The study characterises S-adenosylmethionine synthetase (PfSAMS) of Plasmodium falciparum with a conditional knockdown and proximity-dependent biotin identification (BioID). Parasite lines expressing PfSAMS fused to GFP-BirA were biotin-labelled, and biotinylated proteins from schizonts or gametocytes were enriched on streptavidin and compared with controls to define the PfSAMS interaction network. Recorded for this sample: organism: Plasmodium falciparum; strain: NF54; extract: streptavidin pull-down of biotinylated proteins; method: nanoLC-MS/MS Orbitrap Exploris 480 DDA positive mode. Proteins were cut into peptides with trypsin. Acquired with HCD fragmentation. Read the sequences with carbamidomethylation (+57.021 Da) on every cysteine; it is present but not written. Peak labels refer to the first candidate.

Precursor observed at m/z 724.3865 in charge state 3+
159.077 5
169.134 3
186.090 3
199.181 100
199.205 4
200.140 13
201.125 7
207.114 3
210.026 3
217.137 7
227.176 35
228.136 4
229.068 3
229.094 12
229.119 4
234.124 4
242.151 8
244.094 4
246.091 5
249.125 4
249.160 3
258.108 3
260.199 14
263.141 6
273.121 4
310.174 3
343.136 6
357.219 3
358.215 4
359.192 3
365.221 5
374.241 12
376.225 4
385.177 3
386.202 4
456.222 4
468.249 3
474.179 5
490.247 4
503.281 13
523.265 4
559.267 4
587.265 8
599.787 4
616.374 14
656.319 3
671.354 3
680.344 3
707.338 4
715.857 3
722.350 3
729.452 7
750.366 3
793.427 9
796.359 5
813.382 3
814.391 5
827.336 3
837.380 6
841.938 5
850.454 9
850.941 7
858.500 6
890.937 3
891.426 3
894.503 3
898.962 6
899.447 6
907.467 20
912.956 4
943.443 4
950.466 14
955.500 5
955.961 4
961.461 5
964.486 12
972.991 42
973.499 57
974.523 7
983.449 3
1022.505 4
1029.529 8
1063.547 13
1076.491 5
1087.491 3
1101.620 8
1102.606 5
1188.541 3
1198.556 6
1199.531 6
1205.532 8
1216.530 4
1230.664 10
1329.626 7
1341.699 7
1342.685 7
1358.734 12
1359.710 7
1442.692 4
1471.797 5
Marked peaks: a2 (199.181); internal-NI-CO (200.140); b2 (227.176); internal-NI (228.136); internal-NN (229.094); internal-IQ (242.151); internal-EN (244.094); internal-MN (246.091); internal-QE (258.108); y2 (260.199); internal-NNN (343.136); y3-NH3 (357.219); b3 (358.215); y3 (374.241); internal-NNNI (456.222); internal-MNNN (474.179); y4 (503.281); y5 (616.374); y11-NH3++ (671.354); y6 (729.452); y13++ (793.427); y14-NH3++ (841.938); y14++ (850.454); y7 (858.500); b15-NH3++ (890.937); y15-NH3++ (898.962); b15++ (899.447); y15++ (907.467); y8-H2O (955.500); y16-NH3++ (964.486); y16++ (972.991); y16++ isotope (973.499); y17++ (1029.529); y9 (1101.620); y10 (1230.664); y11-NH3 (1341.699); y11 (1358.734); b12 (1442.692); y12 (1471.797)
Candidate sequences: {"IIMNNNIQEKDEIIENLK": "almost certain"}
Formula: C93H159N25O32S
Calculated mass: 2170.1304 Da
Backbone bonds with an ion: 15 of 17
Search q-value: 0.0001
Order not shown by the fragments: K10-D11, L17-K18
Further peaks fit a co-eluting peptide: SANILIDDQFNAK, 2+, precursor 724.87. Ions: b2 (159.077); b3 (273.121); b4 (386.202); y6 (722.350); y7 (837.380); y8 (950.466); y9 (1063.547)